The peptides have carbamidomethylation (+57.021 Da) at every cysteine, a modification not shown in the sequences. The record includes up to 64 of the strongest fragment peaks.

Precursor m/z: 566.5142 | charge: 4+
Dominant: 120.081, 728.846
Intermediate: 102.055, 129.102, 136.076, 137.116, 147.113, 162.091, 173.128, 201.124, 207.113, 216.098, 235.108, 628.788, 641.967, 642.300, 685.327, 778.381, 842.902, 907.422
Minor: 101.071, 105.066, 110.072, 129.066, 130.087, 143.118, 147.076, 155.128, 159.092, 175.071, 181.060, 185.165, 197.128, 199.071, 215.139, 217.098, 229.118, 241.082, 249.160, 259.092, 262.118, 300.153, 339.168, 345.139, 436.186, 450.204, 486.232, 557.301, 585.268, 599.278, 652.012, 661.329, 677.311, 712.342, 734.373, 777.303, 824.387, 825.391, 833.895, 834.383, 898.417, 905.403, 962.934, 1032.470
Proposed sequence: FSSQEEVSLSHVRPEDCEK - 0.99
Mods: only the fixed ones
Calculated monoisotopic mass: 2262.0223 Da
Precursor mass error: +2.4 ppm
Explained intensity: 71%
Cleavages seen: 12 of 18
Protein: Transforming growth factor beta activator LRRC32 (LRRC32, Q14392)
Observed mass: 2262.028 Da
Assigned peaks: Imm-Q = 101.071, Imm-E = 102.055, Imm-H = 110.072, Imm-F = 120.081, y(1)-H2O = 129.102, y(1)-NH3 = 130.087, SS-CO internal = 147.076, y(1) = 147.113, SL-CO internal = 173.128, SS internal = 175.071, SL internal = 201.124, a(2) = 207.113, SQ internal = 216.098, b(2)-H2O = 217.098, EV internal = 229.118, b(2) = 235.108, EE-H2O internal = 241.082, EE internal = 259.092, SQE internal = 345.139, y(3) = 436.186, b(4) = 450.204, y(12)(3+) = 486.232, y(9)(2+) = 585.268, y(10)(2+) = 628.788, y(11)(2+) = 685.327, y(12)(2+) = 728.846, y(6) = 777.303, y(13)(2+) = 778.381, y(14)-H2O(2+) = 833.895, y(14)-NH3(2+) = 834.383, y(14)(2+) = 842.902, y(15)-H2O(2+) = 898.417, y(15)(2+) = 907.422, y(16)-NH3(2+) = 962.934, y(8) = 1032.470

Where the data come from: The sample under study is from Homo sapiens. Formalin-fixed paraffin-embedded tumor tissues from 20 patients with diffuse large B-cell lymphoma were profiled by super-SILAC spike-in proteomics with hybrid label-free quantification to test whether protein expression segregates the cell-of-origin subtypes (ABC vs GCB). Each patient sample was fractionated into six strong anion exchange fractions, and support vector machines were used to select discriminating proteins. The sample: material: formalin-fixed paraffin-embedded tumor tissue; clinical group: diffuse large B-cell lymphoma; mixed: patient tumor and super-SILAC cell line standard; extract: tryptic peptides, strong anion exchange fractionation. Digested with trypsin. The peptide ions were fragmented by HCD.